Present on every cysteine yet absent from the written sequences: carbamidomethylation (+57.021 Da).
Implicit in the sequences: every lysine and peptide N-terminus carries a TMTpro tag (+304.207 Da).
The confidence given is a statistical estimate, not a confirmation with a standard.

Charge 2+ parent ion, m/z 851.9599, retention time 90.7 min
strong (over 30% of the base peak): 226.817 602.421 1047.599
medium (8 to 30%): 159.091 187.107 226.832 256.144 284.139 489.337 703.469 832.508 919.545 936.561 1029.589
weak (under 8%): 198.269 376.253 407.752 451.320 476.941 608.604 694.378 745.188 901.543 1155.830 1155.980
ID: ALLTESQPWWPA (prob. 0.99)
Theoretical neutral mass: 1701.9051 Da | Error: +0.1 ppm | Observed mass: 1701.905 Da | Order taken from the database: P8-W10, P11-A12
Peak assignments: 159.09 (immonium W), 187.11 (y2), 256.14 (int PW-CO), 284.14 (int PW), 376.25 (b1), 489.34 (b2), 602.42 (b3), 703.47 (b4), 832.51 (b5), 919.55 (b6), 1029.59 (b7-H2O), 1047.60 (b7)

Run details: The peptides come from proteins digested with trypsin. Spectra were acquired on Orbitrap Fusion Lumos.